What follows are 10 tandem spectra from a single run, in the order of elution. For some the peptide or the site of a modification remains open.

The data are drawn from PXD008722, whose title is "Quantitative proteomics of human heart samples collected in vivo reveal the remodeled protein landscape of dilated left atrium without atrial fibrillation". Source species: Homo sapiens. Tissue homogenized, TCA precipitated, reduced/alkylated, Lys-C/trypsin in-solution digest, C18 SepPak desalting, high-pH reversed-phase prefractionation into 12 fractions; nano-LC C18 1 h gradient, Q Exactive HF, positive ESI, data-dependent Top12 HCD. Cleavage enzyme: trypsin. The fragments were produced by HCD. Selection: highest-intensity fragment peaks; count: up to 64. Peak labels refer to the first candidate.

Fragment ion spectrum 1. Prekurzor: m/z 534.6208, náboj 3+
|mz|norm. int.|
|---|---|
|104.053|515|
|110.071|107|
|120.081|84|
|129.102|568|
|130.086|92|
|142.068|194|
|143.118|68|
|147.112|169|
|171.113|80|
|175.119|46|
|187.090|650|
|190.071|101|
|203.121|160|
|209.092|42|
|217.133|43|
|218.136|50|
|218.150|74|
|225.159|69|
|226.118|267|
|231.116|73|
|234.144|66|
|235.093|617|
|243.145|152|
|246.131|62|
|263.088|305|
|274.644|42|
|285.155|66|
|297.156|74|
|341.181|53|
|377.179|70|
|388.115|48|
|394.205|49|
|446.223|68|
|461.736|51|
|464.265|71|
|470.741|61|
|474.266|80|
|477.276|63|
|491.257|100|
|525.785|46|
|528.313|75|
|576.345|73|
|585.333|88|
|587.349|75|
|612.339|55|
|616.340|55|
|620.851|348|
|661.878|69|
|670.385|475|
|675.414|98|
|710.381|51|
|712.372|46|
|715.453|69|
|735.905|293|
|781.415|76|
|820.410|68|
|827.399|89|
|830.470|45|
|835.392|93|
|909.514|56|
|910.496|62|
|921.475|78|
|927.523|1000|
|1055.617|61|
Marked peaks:
m/z 147.11: y1+ +K
m/z 218.15: y2+ +A
m/z 474.27: y4+ +QQ
m/z 587.35: y5+ +I
m/z 830.47: y7+ +DK
m/z 927.52: y8+ +P
m/z 464.27: y8++
m/z 1055.62: y9+ +K
m/z 528.31: y9++
m/z 585.33: y10++ +N
m/z 620.85: y11++ +A
m/z 670.39: y12++ +V
m/z 735.91: y13++ +M
m/z 263.09: b2+ +MM
m/z 129.10: y1-H2O+
m/z 130.09: y1-NH3+
m/z 909.51: y8-H2O+
m/z 910.50: y8-NH3+
m/z 612.34: y11-NH3++
m/z 661.88: y12-NH3++
m/z 235.09: a2+
m/z 143.12: internal VA-CO
m/z 171.11: internal VA
m/z 203.12: internal MV-CO
m/z 231.12: internal MV
m/z 243.15: internal NK
m/z 285.16: internal VAN
m/z 341.18: internal KPD
m/z 710.38: internal PDKIQQ
m/z 104.05: M immonium
Sequences that fit:
1. MMVANKPDKIQQAK: 99%

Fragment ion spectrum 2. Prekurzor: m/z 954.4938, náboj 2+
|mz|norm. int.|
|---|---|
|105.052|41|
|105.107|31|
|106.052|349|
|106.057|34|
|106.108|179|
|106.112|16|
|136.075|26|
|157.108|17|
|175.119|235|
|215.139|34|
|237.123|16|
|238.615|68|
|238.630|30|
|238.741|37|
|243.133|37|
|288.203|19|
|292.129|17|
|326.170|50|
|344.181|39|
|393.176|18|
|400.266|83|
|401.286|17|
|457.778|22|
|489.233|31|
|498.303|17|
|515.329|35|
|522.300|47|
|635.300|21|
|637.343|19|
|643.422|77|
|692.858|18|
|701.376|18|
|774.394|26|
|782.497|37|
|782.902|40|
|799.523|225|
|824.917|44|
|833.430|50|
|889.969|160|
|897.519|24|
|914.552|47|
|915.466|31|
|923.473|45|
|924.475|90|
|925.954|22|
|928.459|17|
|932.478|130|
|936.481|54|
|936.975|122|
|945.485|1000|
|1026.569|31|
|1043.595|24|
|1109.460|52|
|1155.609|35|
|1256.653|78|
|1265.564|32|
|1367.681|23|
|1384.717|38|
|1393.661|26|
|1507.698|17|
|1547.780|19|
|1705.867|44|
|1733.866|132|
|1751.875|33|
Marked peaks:
m/z 175.12: y1+ +R
m/z 288.20: y2+ +L
m/z 401.29: y3+ +I
m/z 515.33: y4+ +N
m/z 643.42: y5+ +K
m/z 799.52: y6+ +R
m/z 914.55: y7+ +D
m/z 457.78: y7++
m/z 1043.60: y8+ +E
m/z 522.30: y8++
m/z 637.34: y10++ +TE
m/z 701.38: y11++ +Q
m/z 782.90: y12++ +Y
m/z 833.43: y13++ +T
m/z 889.97: y14++ +L
m/z 243.13: b2+ +EL
m/z 344.18: b3+ +T
m/z 635.30: b5+ +YQ
m/z 1109.46: b9+
m/z 1265.56: b10+ +R
m/z 1393.66: b11+ +K
m/z 1507.70: b12+ +N
m/z 1733.87: b14+ +IL
m/z 157.11: y1-H2O+
m/z 498.30: y4-NH3+
m/z 782.50: y6-NH3+
m/z 897.52: y7-NH3+
m/z 1026.57: y8-NH3+
m/z 1155.61: y9-NH3+
m/z 1256.65: y10-NH3+
m/z 1384.72: y11-NH3+
m/z 692.86: y11-NH3++
m/z 1547.78: y12-NH3+
m/z 774.39: y12-NH3++
m/z 824.92: y13-NH3++
m/z 326.17: b3-H2O+
m/z 489.23: b4-H2O+
m/z 215.14: a2+
m/z 1705.87: a14+
m/z 945.49: parent-H2O++
m/z 292.13: internal YQ
m/z 393.18: internal TYQ
m/z 136.08: Y immonium
Sequences that fit:
1. ELTYQTEEDRKNILR: 50%
2. ELTYQTEEDRKNLLR: 50%

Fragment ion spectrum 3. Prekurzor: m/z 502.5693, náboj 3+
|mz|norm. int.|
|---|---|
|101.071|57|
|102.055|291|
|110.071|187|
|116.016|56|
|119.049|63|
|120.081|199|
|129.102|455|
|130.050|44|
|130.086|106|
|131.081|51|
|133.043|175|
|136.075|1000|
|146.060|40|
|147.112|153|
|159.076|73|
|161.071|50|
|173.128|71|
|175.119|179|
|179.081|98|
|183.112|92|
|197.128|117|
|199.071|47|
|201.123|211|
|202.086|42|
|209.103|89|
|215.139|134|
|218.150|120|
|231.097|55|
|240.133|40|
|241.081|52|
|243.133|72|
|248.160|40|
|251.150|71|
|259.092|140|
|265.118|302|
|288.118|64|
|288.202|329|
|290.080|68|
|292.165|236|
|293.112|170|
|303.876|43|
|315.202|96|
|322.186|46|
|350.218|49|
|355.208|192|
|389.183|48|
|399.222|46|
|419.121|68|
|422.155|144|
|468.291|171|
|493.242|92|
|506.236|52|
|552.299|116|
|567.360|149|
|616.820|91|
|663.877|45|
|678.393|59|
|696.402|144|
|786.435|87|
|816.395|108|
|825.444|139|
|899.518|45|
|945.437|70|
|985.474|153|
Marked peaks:
m/z 147.11: y1+ +K
m/z 218.15: y2+ +A
m/z 355.21: y3+ +H
m/z 468.29: y4+ +L
m/z 567.36: y5+ +V
m/z 696.40: y6+ +E
m/z 825.44: y7+ +E
m/z 985.47: y8+ +C[Carbamidomethyl]
m/z 493.24: y8++
m/z 293.11: b2+ +YE
m/z 422.16: b3+ +E
m/z 129.10: y1-H2O+
m/z 130.09: y1-NH3+
m/z 201.12: y2-NH3+
m/z 678.39: y6-H2O+
m/z 265.12: a2+
m/z 209.10: internal HA
m/z 231.10: internal EE-CO
m/z 241.08: internal EE-H2O
m/z 251.15: internal LH
m/z 259.09: internal EE
m/z 290.08: internal C[Carbamidomethyl]E
m/z 322.19: internal LHA
m/z 350.22: internal VLH
m/z 419.12: internal C[Carbamidomethyl]EE
m/z 102.06: E immonium
m/z 110.07: H immonium
m/z 133.04: C(cam) immonium
m/z 136.08: Y immonium
Sequences that fit:
1. YEEVC[Carbamidomethyl]EEVLHAK: 99%

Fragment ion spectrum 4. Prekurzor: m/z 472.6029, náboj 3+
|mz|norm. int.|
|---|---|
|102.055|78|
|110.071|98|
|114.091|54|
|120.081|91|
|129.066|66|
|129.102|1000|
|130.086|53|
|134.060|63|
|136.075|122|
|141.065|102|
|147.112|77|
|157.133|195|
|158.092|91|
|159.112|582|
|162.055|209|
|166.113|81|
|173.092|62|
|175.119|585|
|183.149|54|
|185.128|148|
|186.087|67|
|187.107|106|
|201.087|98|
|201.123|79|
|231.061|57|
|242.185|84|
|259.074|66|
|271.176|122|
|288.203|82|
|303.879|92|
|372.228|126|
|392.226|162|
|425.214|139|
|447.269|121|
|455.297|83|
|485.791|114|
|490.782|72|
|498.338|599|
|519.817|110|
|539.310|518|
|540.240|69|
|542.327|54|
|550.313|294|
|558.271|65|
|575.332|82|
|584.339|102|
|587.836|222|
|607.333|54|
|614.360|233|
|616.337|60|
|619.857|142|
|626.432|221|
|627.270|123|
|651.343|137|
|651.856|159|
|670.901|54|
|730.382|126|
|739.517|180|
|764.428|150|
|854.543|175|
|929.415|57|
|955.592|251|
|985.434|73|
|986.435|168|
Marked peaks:
m/z 175.12: y1+ +R
m/z 288.20: y2+ +L
m/z 498.34: y4+ +PI
m/z 626.43: y5+ +K
m/z 739.52: y6+ +I
m/z 854.54: y7+ +D
m/z 955.59: y8+ +T
m/z 616.34: y10++ +EM[Oxidation]
m/z 651.86: y11++ +A
m/z 185.13: b2+ +IA
m/z 158.09: y1-NH3+
m/z 271.18: y2-NH3+
m/z 584.34: y10-CH4SO++
m/z 607.33: y10-H2O++
m/z 619.86: y11-CH4SO++
m/z 157.13: a2+
m/z 102.06: E immonium
Sequences that fit:
1. IAEM[Oxidation]TDIKPILR: 99%
Looks chimeric with: SVLKGGPFSDSYR (3+, m/z 471.58): b2+ 187.11, y3+ 425.21, y4+ 540.24, b6+ 542.33, y5+ 627.27, y9+ 985.43

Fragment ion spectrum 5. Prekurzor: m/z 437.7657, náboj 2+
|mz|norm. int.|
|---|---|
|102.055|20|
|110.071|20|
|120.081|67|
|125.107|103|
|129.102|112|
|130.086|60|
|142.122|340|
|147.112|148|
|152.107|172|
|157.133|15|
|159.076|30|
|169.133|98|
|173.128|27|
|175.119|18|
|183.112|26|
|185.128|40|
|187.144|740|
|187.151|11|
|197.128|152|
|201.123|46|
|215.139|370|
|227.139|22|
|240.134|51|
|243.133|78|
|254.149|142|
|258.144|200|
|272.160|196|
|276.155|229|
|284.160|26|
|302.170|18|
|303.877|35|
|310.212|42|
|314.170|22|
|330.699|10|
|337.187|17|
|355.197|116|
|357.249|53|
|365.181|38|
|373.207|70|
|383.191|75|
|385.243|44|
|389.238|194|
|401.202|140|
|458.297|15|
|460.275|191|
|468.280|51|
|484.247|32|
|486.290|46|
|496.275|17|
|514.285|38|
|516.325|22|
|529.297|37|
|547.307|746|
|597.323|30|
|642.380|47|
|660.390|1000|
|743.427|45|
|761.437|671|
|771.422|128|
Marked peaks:
m/z 147.11: y1+ +K
m/z 276.16: y2+ +E
m/z 389.24: y3+ +L
m/z 460.28: y4+ +A
m/z 547.31: y5+ +S
m/z 660.39: y6+ +I
m/z 330.70: y6++
m/z 761.44: y7+ +T
m/z 215.14: b2+ +LT
m/z 486.29: b5+ +ISA
m/z 129.10: y1-H2O+
m/z 130.09: y1-NH3+
m/z 258.14: y2-H2O+
m/z 529.30: y5-H2O+
m/z 642.38: y6-H2O+
m/z 743.43: y7-H2O+
m/z 197.13: b2-H2O+
m/z 310.21: b3-H2O+
m/z 468.28: b5-H2O+
m/z 187.14: a2+
m/z 458.30: a5+
m/z 157.13: internal AL-CO
m/z 159.08: internal SA
m/z 173.13: internal IS-CO
m/z 183.11: internal IS-H2O
m/z 185.13: internal AL
m/z 201.12: internal IS
m/z 243.13: internal LE
m/z 254.15: internal ISA-H2O
m/z 272.16: internal ISA
m/z 284.16: internal TIS-H2O
m/z 302.17: internal TIS
m/z 314.17: internal ALE
m/z 373.21: internal TISA
m/z 385.24: internal ISAL
m/z 401.20: internal SALE
m/z 102.06: E immonium
Sequences that fit:
1. LTISALEK: 99%

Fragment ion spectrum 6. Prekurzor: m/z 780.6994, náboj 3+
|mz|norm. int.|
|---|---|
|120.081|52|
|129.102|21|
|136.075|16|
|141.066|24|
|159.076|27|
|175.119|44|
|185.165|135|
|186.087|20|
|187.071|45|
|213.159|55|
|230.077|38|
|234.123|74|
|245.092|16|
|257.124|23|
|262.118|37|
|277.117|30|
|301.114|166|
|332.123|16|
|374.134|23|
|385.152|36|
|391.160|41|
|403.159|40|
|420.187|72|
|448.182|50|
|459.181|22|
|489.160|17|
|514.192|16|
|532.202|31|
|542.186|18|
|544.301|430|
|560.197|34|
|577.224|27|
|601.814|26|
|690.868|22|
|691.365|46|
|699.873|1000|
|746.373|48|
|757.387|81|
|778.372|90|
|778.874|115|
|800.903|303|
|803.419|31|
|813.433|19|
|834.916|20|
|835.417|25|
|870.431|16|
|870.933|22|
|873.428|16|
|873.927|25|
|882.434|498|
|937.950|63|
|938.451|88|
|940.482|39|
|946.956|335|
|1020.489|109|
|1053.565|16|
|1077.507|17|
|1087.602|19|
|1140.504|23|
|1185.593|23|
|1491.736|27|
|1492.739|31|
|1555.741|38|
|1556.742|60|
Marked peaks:
m/z 175.12: y1+ +R
m/z 1087.60: y10+
m/z 544.30: y10++
m/z 601.81: y11++ +D
m/z 699.87: y13++ +PV
m/z 757.39: y14++ +D
m/z 800.90: y15++ +S
m/z 882.43: y16++ +Y
m/z 946.96: y17++ +E
m/z 1020.49: y18++ +F
m/z 1077.51: y19++ +N
m/z 187.07: b2+ +AD
m/z 301.11: b3+ +N
m/z 448.18: b4+ +F
m/z 577.22: b5+ +E
m/z 813.43: y7-NH3+
m/z 1185.59: y11-NH3+
m/z 690.87: y13-H2O++
m/z 691.37: y13-NH3++
m/z 873.43: y16-H2O++
m/z 873.93: y16-NH3++
m/z 937.95: y17-H2O++
m/z 938.45: y17-NH3++
m/z 560.20: b5-NH3+
m/z 159.08: a2+
m/z 420.19: a4+
m/z 186.09: internal QG
m/z 230.08: internal DN
m/z 234.12: internal NF-CO
m/z 262.12: internal NF
m/z 277.12: internal FE
m/z 391.16: internal NFE
m/z 120.08: F immonium
m/z 136.08: Y immonium
Sequences that fit:
1. ADNFEYSDPVDGSISRNQGLR: 99%

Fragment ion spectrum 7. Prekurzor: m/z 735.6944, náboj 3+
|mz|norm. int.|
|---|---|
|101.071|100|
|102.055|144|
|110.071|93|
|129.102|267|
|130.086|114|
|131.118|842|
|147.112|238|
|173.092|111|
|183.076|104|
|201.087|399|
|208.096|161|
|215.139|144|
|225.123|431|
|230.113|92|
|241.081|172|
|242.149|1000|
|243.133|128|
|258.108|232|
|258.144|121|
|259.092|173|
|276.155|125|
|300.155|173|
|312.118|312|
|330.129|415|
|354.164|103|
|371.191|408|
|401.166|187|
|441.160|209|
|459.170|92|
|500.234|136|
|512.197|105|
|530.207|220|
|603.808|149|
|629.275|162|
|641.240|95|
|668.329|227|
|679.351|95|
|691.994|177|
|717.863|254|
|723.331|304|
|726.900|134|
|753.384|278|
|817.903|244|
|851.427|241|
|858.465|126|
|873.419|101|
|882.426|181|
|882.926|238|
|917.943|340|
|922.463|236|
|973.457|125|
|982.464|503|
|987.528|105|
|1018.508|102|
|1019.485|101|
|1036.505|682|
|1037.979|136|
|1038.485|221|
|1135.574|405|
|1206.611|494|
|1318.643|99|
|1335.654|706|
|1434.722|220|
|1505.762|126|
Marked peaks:
m/z 147.11: y1+ +K
m/z 276.16: y2+ +E
m/z 723.33: y6+
m/z 851.43: y7+ +K
m/z 922.46: y8+ +A
m/z 1036.51: y9+ +N
m/z 1135.57: y10+ +V
m/z 1206.61: y11+ +A
m/z 603.81: y11++
m/z 1335.65: y12+ +E
m/z 668.33: y12++
m/z 1434.72: y13+ +V
m/z 717.86: y13++
m/z 1505.76: y14+ +A
m/z 753.38: y14++
m/z 817.90: y15++ +E
m/z 882.43: y16++ +E
m/z 917.94: y17++ +A
m/z 982.46: y18++ +E
m/z 242.15: b2+ +LQ
m/z 371.19: b3+ +E
m/z 129.10: y1-H2O+
m/z 130.09: y1-NH3+
m/z 258.14: y2-H2O+
m/z 1019.49: y9-NH3+
m/z 873.42: y16-H2O++
m/z 973.46: y18-H2O++
m/z 1037.98: y19-NH3++
m/z 225.12: b2-NH3+
m/z 354.16: b3-NH3+
m/z 173.09: internal EA-CO
m/z 183.08: internal EA-H2O
m/z 201.09: internal EA
m/z 215.14: internal LE-CO
m/z 230.11: internal QE-CO
m/z 241.08: internal EE-H2O
m/z 243.13: internal LE
m/z 258.11: internal QE
m/z 259.09: internal EE
m/z 300.16: internal EAV
m/z 312.12: internal EAE-H2O
m/z 330.13: internal EAE
m/z 401.17: internal AEEA
m/z 459.17: internal EAEE
m/z 101.07: Q immonium
m/z 102.06: E immonium
m/z 882.93: y16++ isotope
m/z 1038.49: y19-NH3++ isotope
Sequences that fit:
1. LQEAEEAVEAVNAKC[Carbamidomethyl]SSLEK: 99%

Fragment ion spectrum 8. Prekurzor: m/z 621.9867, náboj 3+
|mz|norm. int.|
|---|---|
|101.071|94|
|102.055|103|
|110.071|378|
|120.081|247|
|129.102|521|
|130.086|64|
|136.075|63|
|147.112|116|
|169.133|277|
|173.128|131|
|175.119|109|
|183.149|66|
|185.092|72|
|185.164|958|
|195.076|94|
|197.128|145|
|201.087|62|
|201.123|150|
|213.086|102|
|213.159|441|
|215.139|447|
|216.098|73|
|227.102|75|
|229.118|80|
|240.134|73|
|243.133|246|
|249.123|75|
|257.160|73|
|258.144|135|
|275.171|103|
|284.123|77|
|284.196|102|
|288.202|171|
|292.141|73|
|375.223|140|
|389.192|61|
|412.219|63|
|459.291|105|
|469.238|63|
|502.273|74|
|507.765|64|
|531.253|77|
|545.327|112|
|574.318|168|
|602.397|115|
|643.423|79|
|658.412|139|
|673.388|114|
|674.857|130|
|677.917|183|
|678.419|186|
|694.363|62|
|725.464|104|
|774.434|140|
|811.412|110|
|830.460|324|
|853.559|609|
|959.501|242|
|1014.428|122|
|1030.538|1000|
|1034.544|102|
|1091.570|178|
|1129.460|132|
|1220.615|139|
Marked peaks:
m/z 147.11: y1+ +K
m/z 275.17: y2+ +Q
m/z 459.29: y4+ +AI
m/z 574.32: y5+ +D
m/z 673.39: y6+ +V
m/z 774.43: y7+ +T
m/z 1034.54: y9+ +PY
m/z 1091.57: y10+ +G
m/z 1220.62: y11+ +E
m/z 674.86: y12++ +K
m/z 811.41: y14++ +SW
m/z 243.13: b2+ +LE
m/z 129.10: y1-H2O+
m/z 130.09: y1-NH3+
m/z 257.16: y2-H2O+
m/z 258.14: y2-NH3+
m/z 215.14: a2+
m/z 284.12: internal EGP
m/z 412.22: internal KEGP
m/z 531.25: internal ESWK
m/z 101.07: Q immonium
m/z 102.06: E immonium
m/z 136.08: Y immonium
Sequences that fit:
1. LESWKEGPYTVDAIQK: 99%

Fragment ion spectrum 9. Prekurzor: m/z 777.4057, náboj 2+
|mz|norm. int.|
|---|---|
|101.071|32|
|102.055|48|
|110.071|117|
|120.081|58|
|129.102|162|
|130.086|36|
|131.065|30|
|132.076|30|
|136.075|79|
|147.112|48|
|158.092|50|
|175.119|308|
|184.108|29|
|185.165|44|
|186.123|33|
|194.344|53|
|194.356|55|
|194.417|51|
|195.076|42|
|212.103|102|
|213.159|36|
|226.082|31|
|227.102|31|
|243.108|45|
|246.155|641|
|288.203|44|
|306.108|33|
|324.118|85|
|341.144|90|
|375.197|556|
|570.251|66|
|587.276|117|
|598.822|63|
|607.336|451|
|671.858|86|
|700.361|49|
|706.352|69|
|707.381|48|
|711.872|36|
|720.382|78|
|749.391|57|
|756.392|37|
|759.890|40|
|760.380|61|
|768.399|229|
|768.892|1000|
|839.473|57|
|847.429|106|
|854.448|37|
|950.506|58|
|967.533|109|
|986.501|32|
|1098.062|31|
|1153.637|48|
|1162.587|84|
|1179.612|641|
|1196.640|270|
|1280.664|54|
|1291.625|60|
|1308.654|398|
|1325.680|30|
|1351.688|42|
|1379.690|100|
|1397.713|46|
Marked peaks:
m/z 175.12: y1+ +R
m/z 246.16: y2+ +A
m/z 375.20: y3+ +E
m/z 587.28: y5+ +PD
m/z 700.36: y6+ +L
m/z 847.43: y7+ +F
m/z 607.34: y10++ +PLR
m/z 671.86: y11++ +E
m/z 720.38: y12++ +P
m/z 212.10: b2+ +NP
m/z 341.14: b3+ +E
m/z 707.38: b6+ +PLR
m/z 854.45: b7+ +F
m/z 967.53: b8+ +L
m/z 1179.61: b10+ +PD
m/z 1308.65: b11+ +E
m/z 1379.69: b12+ +A
m/z 158.09: y1-NH3+
m/z 570.25: y5-NH3+
m/z 986.50: y8-NH3+
m/z 1196.64: y10-NH3+
m/z 598.82: y10-NH3++
m/z 1325.68: y11-NH3+
m/z 711.87: y12-NH3++
m/z 195.08: b2-NH3+
m/z 324.12: b3-NH3+
m/z 950.51: b8-NH3+
m/z 1162.59: b10-NH3+
m/z 1291.63: b11-NH3+
m/z 184.11: a2+
m/z 1280.66: a11+
m/z 1351.69: a12+
m/z 768.40: parent-H2O++
m/z 768.89: parent-NH3++
m/z 227.10: internal PE
m/z 102.06: E immonium
m/z 120.08: F immonium
Sequences that fit:
1. NPEPLRFLPDEAR: 99%

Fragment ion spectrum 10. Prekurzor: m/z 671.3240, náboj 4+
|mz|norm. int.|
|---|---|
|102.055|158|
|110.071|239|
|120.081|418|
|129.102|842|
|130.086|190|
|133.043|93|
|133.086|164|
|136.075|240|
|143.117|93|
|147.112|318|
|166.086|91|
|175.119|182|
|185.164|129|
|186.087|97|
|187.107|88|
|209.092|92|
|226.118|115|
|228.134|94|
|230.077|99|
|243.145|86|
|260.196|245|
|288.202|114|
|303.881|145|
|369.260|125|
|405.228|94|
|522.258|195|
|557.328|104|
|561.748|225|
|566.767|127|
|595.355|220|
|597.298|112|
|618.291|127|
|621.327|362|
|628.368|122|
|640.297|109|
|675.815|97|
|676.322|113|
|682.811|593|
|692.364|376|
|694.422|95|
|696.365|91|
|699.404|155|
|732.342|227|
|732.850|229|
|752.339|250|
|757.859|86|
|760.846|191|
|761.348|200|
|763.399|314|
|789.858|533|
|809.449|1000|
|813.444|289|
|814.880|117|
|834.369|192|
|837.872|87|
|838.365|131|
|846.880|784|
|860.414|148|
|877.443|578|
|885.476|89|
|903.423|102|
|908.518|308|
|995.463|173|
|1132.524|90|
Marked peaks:
m/z 147.11: y1+ +K
m/z 260.20: y2+ +L
m/z 522.26: y4+ +M[Oxidation]D
m/z 621.33: y5+ +V
m/z 692.36: y6+ +A
m/z 763.40: y7+ +A
m/z 877.44: y8+ +N
m/z 243.15: b2+ +NK
m/z 561.75: b10++
m/z 618.29: b11++ +I
m/z 682.81: b12++ +E
m/z 732.34: b13++ +V
m/z 789.86: b14++ +D
m/z 846.88: b15++ +N
m/z 903.42: b16++ +I
m/z 129.10: y1-H2O+
m/z 130.09: y1-NH3+
m/z 557.33: y5-CH4SO+
m/z 628.37: y6-CH4SO+
m/z 699.40: y7-CH4SO+
m/z 813.44: y8-CH4SO+
m/z 860.41: y8-NH3+
m/z 226.12: b2-NH3+
m/z 837.87: b15-H2O++
m/z 838.37: b15-NH3++
m/z 186.09: internal NA
m/z 228.13: internal NI
m/z 230.08: internal DN
m/z 102.06: E immonium
m/z 110.07: H immonium
m/z 133.04: C(cam) immonium
m/z 732.85: b13++ isotope
Sequences that fit:
1. NKAGGM[Oxidation]HHIC[Carbamidomethyl]IEVDNINAAVM[Oxidation]DLK: 99%